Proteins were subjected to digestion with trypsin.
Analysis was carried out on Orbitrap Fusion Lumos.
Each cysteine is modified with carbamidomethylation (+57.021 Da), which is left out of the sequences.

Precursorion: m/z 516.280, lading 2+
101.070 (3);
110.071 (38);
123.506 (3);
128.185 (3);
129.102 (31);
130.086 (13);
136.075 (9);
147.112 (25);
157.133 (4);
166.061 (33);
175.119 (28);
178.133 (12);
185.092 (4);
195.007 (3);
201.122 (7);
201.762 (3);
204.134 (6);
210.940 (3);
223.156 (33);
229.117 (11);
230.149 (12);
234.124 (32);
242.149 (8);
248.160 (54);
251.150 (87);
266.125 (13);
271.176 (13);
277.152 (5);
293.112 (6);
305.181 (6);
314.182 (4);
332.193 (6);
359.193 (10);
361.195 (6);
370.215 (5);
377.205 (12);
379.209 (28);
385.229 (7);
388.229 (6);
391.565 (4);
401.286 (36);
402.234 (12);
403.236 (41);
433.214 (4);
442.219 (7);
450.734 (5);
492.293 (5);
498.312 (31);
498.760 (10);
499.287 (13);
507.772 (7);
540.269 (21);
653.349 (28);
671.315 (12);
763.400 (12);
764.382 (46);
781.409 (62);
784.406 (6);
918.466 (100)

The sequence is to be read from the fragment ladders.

The neutral mass calculated from the precursor m/z 516.280 and charge 2+ is 1030.545 Da.

The y series is read from the C-terminus and starts from water plus a proton (19.018):
y1 147.112: +128.094 = K
y2 248.160: +101.048 = T
y3 377.205: +129.045 = E
y4 540.269: +163.064 = Y
y5 653.349: +113.080 = L/I
y6 781.409: +128.060 = Q
y7 918.466: +137.057 = H
The last y ion falls 113.09 short of MH+, which corresponds to L/I

b ladder, starting at 1.007 for a proton, read from the N-terminus:
b2 251.150: +250.143 = possibly H + L/I
b3 379.209: +128.059 = Q
b4 492.293: +113.084 = L/I
b6 784.406: +292.113 = possibly E + Y
Spacing between the final b ion and MH+ minus water: 229.14 = possibly K + T

Result: LHQLYETK, 1030.545 Da (calculated). The steps do not tell L from I, so the letters chosen there are not shown by the ladders.

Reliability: 99%
Peaks accounted for: [(101.070, "immonium Q"), (110.071, "immonium H"), (129.102, "y1-H2O+"), (130.086, "y1-NH3+"), (136.075, "immonium Y"), (147.112, "y1+"), (223.156, "a2+"), (230.149, "y2-H2O+"), (242.149, "QL internal"), (248.160, "y2+"), (251.150, "b2+"), (266.125, "HQ internal"), (293.112, "YE internal"), (359.193, "y3-H2O+"), (361.195, "b3-H2O+"), (377.205, "y3+"), (379.209, "b3+"), (450.734, "y7-H2O++"), (492.293, "b4+"), (507.772, "p-NH3++"), (540.269, "y4+"), (653.349, "y5+"), (763.400, "y6-H2O+"), (764.382, "y6-NH3+"), (781.409, "y6+"), (784.406, "b6+"), (918.466, "y7+")]